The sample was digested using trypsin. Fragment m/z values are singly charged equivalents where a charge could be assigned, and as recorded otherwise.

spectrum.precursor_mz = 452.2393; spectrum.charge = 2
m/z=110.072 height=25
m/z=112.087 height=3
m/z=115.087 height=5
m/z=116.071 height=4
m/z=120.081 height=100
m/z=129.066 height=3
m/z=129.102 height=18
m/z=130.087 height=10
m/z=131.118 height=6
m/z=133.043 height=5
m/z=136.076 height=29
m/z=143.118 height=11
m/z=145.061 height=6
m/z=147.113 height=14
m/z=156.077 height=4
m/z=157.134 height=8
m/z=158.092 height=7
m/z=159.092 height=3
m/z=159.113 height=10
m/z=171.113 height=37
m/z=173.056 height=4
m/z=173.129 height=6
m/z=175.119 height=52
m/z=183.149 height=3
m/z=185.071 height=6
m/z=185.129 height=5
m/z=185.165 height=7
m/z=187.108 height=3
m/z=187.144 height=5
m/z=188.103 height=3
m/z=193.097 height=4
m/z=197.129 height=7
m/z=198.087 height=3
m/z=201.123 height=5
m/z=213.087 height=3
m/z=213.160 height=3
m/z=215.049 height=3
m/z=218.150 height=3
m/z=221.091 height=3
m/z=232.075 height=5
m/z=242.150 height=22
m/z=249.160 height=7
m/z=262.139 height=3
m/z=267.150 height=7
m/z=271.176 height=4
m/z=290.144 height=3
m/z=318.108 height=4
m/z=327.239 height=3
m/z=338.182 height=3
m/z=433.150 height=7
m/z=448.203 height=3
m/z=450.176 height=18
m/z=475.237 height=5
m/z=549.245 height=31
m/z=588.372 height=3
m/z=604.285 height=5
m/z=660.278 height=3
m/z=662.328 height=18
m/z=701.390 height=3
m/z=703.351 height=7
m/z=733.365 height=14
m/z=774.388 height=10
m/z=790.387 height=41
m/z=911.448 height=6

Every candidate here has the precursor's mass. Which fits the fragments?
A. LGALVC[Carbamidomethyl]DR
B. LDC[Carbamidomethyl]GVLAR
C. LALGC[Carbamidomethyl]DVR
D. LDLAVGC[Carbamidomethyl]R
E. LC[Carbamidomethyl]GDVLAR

Option A.

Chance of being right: 99%
Marked peaks:
- 112.087: immonium R-NH3
- 133.043: immonium C(cam)
- 143.118: a2
- 158.092: y1-NH3
- 171.113: b2
- 175.119: y1
- 242.150: b3
- 290.144: y2
- 433.150: y3-NH3
- 450.176: y3
- 549.245: y4
- 662.328: y5
- 733.365: y6
- 790.387: y7